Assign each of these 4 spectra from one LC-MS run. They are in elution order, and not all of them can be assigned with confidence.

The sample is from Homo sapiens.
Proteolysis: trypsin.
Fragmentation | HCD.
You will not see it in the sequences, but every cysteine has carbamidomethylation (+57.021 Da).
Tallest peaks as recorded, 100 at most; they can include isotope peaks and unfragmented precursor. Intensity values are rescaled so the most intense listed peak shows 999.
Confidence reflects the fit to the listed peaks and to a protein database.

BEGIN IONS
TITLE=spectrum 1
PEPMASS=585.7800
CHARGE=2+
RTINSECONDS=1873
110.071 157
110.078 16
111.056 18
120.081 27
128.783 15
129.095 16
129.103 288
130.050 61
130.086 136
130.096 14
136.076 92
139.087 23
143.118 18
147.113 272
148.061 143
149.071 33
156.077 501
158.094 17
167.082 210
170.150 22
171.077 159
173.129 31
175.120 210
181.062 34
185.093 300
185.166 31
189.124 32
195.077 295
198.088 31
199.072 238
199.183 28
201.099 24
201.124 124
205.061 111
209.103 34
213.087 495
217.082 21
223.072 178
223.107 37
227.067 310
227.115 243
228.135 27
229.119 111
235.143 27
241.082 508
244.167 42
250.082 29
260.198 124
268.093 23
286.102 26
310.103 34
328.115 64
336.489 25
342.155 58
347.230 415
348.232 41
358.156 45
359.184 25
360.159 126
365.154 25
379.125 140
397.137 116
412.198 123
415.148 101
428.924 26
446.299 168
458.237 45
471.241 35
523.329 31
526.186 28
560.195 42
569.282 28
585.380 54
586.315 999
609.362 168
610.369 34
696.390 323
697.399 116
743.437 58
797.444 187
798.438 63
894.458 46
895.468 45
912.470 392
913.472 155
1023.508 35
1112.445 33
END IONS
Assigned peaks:
y1 +K: 147.113
y2 +L: 260.198
y3 +S: 347.230
y4 +V: 446.299
y5 +Y: 609.362
y6 +S: 696.390
y7 +T: 797.444
y8 +D: 912.470
y1-H2O: 129.103
y1-NH3: 130.086
y8-H2O: 894.458
b2-H2O: 241.082
immonium Y: 136.076
y3 M+1: 348.232
y5 M+1: 610.369
y6 M+1: 697.399
y8-H2O M+1: 895.468
y8 M+1: 913.472
Possible sequences:
1) [Acetyl]-ESDTSYVSLK [99%]
Modified residues: acetylation on the N-terminus | Bonds covered: 8 of 9 | Precursor neutral mass: 1169.545 Da | Residues the ladder does not order: E1-S2

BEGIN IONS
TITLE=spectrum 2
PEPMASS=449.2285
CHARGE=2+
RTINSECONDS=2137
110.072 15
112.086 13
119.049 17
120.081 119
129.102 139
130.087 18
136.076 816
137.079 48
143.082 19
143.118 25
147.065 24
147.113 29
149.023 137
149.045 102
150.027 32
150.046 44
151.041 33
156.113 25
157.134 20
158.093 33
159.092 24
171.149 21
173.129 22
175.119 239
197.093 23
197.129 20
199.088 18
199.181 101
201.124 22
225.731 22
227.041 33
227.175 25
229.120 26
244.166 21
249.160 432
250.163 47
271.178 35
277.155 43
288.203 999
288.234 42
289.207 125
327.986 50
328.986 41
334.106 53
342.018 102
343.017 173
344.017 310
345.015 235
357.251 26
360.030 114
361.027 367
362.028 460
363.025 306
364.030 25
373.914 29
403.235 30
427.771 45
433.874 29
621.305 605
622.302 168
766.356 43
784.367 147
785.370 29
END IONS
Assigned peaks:
y1 +R: 175.119
y2 +L: 288.203
y3 +D: 403.235
y5 +SM: 621.305
y6 +Y: 784.367
b2 +LY: 277.155
y1-NH3: 158.093
y2-NH3: 271.178
y6-H2O: 766.356
a2: 249.160
int. DL-CO: 201.124
int. DL: 229.120
int. SMD: 334.106
immonium R-NH3: 112.086
immonium Y: 136.076
immonium Y M+1: 137.079
a2 M+1: 250.163
y2 M+1: 289.207
y6 M+1: 785.370
Possible sequences:
1) LYSMDLR [98%]
Modified residues: none | Bonds covered: 5 of 6 | Precursor neutral mass: 896.442 Da | Residues the ladder does not order: S3-M4

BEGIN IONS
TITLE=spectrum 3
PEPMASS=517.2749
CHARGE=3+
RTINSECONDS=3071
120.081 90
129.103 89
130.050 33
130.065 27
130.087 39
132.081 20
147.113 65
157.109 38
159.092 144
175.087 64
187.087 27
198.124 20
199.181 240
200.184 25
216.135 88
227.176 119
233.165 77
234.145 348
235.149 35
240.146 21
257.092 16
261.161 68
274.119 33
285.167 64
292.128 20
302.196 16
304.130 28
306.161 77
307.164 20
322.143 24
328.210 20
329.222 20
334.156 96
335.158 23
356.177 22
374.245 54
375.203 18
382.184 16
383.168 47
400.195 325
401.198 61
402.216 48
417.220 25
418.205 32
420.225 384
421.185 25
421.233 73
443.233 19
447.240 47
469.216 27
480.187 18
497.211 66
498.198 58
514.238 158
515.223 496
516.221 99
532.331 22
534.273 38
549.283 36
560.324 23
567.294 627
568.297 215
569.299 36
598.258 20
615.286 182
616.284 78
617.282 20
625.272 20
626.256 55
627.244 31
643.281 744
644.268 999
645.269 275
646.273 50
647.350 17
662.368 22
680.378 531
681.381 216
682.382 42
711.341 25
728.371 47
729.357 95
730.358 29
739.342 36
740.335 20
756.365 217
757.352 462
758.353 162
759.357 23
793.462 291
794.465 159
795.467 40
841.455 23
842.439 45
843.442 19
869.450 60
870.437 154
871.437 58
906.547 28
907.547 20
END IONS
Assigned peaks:
y1 +K: 147.113
y2 +S: 234.145
y3 +W: 420.225
y4 +F: 567.294
y5 +I: 680.378
y6 +L: 793.462
y7 +I: 906.547
b2 +RQ: 285.167
b3 +D: 400.195
b4 +N: 514.238
b5 +E: 643.281
b5++: 322.143
b6 +I: 756.365
b7 +L: 869.450
y1-H2O: 129.103
y1-NH3: 130.087
y2-H2O: 216.135
y3-H2O: 402.216
y4-H2O: 549.283
y5-H2O: 662.368
b3-H2O: 382.184
b3-NH3: 383.168
b4-NH3: 497.211
b5-H2O: 625.272
b5-NH3: 626.256
b6-NH3: 739.342
a5: 615.286
a6: 728.371
a7: 841.455
int. IL-CO: 199.181
int. IL: 227.176
int. IF-CO: 233.165
int. IF: 261.161
int. WS: 274.119
int. FW-CO: 306.161
int. FW: 334.156
int. LIF: 374.245
int. FWS: 421.185
int. IFW: 447.240
int. IFWS: 534.273
int. LIFW: 560.324
immonium F: 120.081
immonium W: 159.092
int. IL-CO M+1: 200.184
y2 M+1: 235.149
int. FW-CO M+1: 307.164
int. FW M+1: 335.158
b3 M+1: 401.198
y4 M+1: 568.297
y4 M+2: 569.299
a5 M+1: 616.284
a5 M+2: 617.282
y5 M+1: 681.381
y5 M+2: 682.382
y6 M+1: 794.465
y6 M+2: 795.467
y7 M+1: 907.547
Possible sequences:
1) RQDNEILIFWSK isolated at M+1 [55%]
2) RQDN[Deamidated]EILIFWSK [35%]
Either deamidation, or the instrument picked a heavier isotope.
Precursor neutral mass: 1548.803 Da (M+1 peak)

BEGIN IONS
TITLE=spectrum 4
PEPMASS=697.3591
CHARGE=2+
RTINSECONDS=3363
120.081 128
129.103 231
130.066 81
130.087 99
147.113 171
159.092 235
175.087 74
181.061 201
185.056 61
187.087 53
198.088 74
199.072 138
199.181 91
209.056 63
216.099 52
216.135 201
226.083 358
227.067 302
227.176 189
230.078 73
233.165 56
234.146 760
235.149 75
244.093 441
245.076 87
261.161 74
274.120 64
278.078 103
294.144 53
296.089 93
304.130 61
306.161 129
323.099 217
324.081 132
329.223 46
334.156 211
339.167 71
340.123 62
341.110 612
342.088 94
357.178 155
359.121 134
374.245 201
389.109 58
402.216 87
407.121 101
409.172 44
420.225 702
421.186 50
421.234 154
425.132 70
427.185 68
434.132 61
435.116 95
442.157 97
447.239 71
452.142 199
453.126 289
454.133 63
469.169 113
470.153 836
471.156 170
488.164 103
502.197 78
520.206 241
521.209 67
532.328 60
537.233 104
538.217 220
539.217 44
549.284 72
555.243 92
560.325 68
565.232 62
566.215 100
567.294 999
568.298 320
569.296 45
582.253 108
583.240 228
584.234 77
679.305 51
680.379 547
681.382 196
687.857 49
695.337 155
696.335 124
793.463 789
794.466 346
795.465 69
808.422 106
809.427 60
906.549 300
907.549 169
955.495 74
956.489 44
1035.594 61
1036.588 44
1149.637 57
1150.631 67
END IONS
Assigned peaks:
y1 +K: 147.113
y2 +S: 234.146
y3 +W: 420.225
y4 +F: 567.294
y5 +I: 680.379
y6 +L: 793.463
y7 +I: 906.549
y8 +E: 1035.594
y9 +N: 1149.637
b2 +QD: 244.093
y1-H2O: 129.103
y1-NH3: 130.087
y2-H2O: 216.135
y3-H2O: 402.216
y4-H2O: 549.284
b2-H2O: 226.083
b2-NH3: 227.067
b3-H2O: 340.123
b3-NH3: 341.110
b4-H2O: 469.169
b4-NH3: 470.153
b5-H2O: 582.253
b5-NH3: 583.240
b6-H2O: 695.337
b7-H2O: 808.422
b8-H2O: 955.495
a2: 216.099
precursor-H2O++: 687.857
int. IL-CO: 199.181
int. IL: 227.176
int. DN: 230.078
int. IF-CO: 233.165
int. IF: 261.161
int. WS: 274.120
int. FW-CO: 306.161
int. FW: 334.156
int. NEI-H2O: 339.167
int. NEI: 357.178
int. DNE: 359.121
int. LIF: 374.245
int. FWS: 421.186
int. IFW: 447.239
int. LIFW: 560.325
immonium F: 120.081
immonium W: 159.092
y2 M+1: 235.149
b4-NH3 M+1: 471.156
y4 M+1: 568.298
y5 M+1: 681.382
b6-H2O M+1: 696.335
y6 M+1: 794.466
y6 M+2: 795.465
b7-H2O M+1: 809.427
y7 M+1: 907.549
y8 M+1: 1036.588
y9 M+1: 1150.631
Possible sequences:
1) QDNEILIFWSK isolated at M+1 [90%]
Modified residues: none | Bonds covered: 9 of 10 | Precursor neutral mass: 1392.704 Da (M+1 peak) | Residues the ladder does not order: Q1-D2